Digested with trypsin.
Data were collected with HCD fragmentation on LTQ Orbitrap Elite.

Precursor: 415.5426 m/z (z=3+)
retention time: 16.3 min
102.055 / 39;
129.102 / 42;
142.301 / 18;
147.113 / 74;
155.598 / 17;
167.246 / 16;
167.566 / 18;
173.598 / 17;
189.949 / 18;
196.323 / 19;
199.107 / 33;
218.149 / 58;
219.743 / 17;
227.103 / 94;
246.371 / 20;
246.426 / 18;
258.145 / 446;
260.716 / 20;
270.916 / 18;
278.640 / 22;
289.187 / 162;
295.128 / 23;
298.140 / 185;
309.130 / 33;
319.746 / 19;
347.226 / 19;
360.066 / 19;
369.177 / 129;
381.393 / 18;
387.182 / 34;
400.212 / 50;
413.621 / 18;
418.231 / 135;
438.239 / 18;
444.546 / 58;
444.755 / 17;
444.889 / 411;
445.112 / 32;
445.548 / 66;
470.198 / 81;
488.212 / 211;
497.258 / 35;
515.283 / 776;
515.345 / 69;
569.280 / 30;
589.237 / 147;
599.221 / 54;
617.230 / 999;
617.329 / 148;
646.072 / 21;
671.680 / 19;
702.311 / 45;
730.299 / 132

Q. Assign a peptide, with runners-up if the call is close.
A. ERSDEIPEAAK [very strong]

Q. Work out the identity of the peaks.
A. a(1) = 102.055, y(1)-H2O = 129.102, y(1) = 147.113, internal PE-CO = 199.107, y(2) = 218.149, internal PE = 227.103, y(5)++ = 258.145, y(3) = 289.187, internal PEA = 298.140, b(5)++ = 309.130, internal PEAA = 369.177, y(4) = 418.231, b(4)-H2O = 470.198, b(4) = 488.212, y(5) = 515.283

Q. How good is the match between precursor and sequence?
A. The computed m/z is 415.5421; the error is therefore +1.2 ppm.